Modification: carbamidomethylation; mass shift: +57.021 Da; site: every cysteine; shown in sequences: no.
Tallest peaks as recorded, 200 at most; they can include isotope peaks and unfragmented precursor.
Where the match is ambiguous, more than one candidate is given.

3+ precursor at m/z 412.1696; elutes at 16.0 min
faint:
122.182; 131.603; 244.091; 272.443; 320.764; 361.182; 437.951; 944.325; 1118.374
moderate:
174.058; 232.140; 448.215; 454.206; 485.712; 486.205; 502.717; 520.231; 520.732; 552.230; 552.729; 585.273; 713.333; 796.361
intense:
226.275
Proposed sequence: MDQM[Oxidation]QHSEGR (confidence 0.95)
Modifications: oxidation on M4
Precursor mass error: +0.3 ppm
Intensity explained: 48%
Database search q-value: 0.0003
Peak assignments: 232.140 [y2], 361.182 [y3], 448.215 [y4], 485.712 [y8-H2O^2], 486.205 [y8-NH3^2], 520.231 [y9-CH4SO^2], 520.732 [y9-CH4SO^2+i], 552.230 [y9^2], 552.729 [y9^2+i], 585.273 [y5], 713.333 [y6]

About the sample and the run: Organisms in this study: Synechocystis sp. PCC 6803 and Chlamydomonas reinhardtii. The study identifies interaction partners of the chloroplast protein VIA1 and the thylakoid remodelling factor VIPP1, using FLAG and anti-VIPP1 co-immunoprecipitation with mass spectrometry in Chlamydomonas reinhardtii under standard and high light, in wild type and via1 backgrounds, with bead-only or untagged controls. A FLAG IP of a tagged VIA1 ortholog in Synechocystis sp. PCC 6803 tests conservation. Recorded for this sample: extract: co-immunoprecipitation eluate, in-gel trypsin digest. The peptides come from proteins digested with trypsin. Peptide fragmentation: HCD.